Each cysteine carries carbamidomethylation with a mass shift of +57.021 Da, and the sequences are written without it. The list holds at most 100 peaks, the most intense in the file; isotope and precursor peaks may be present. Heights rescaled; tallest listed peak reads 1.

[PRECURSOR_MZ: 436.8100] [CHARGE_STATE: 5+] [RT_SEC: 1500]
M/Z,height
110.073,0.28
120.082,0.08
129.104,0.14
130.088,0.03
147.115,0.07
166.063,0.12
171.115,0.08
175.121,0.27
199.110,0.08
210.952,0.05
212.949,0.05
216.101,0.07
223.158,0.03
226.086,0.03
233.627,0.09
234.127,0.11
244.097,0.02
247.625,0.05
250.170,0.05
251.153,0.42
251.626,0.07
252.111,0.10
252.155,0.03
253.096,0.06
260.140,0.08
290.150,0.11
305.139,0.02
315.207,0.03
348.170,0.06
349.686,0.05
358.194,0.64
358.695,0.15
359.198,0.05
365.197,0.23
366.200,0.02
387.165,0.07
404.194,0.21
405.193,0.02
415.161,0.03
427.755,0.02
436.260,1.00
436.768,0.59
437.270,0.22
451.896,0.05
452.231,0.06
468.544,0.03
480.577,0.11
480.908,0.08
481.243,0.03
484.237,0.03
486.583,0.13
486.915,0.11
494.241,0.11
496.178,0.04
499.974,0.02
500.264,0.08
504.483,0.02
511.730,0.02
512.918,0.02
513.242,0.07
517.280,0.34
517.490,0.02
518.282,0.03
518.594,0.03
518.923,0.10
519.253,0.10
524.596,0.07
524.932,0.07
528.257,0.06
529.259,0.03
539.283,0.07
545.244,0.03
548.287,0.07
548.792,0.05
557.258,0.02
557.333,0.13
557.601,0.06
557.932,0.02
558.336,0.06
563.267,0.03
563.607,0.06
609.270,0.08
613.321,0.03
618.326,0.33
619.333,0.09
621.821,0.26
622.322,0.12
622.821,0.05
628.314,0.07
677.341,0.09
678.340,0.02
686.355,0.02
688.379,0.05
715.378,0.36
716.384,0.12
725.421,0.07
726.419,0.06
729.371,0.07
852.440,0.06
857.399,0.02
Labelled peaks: 110.07 [Imm-H], 120.08 [Imm-F], 171.12 [internal-PT-CO], 175.12 [y1], 199.11 [internal-PT], 216.10 [internal-SQ], 223.16 [a2], 226.09 [internal-NE-H2O], 244.10 [internal-NE], 247.63 [b4^2+], 251.15 [b2], 252.11 [internal-HN], 252.16 [b2 isotope], 253.10 [internal-DH], 290.15 [y2], 305.14 [b5^2+], 348.17 [b3-NH3], 349.69 [y6-NH3^2+], 358.19 [y6^2+], 358.70 [y6^2+ isotope], 359.20 [y6^2+ 2nd isotope], 365.20 [b3], 366.20 [b3 isotope], 387.17 [y3-NH3], 404.19 [y3], 484.24 [y8^2+], 486.58 [y12^3+], 486.92 [y12^3+ isotope], 494.24 [b4], 517.28 [y4], 518.28 [y4 isotope], 524.60 [y13^3+], 524.93 [y13^3+ isotope], 539.28 [y9-H2O^2+], 548.29 [y9^2+], 548.79 [y9^2+ isotope], 609.27 [b5], 618.33 [y5], 619.33 [y5 isotope], 621.82 [y10^2+], 622.32 [y10^2+ isotope], 622.82 [y10^2+ 2nd isotope], 677.34 [y11-NH3^2+], 715.38 [y6], 716.38 [y6 isotope], 729.37 [y12^2+], 852.44 [y7]
What it could be:
1. IHNEDNSQFKDHPTLNDR | 0.99
Mods: none; Theoretical neutral mass: 2179.0043 Da; From protein: Serine/threonine-protein kinase tousled-like 2 (TLK2, Q86UE8); Residues: 444-461; Taxon: Homo sapiens; Measured neutral mass: 2179.014 Da

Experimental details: Species sampled: Homo sapiens. Protein cleavage by trypsin. The fragmentation method was HCD.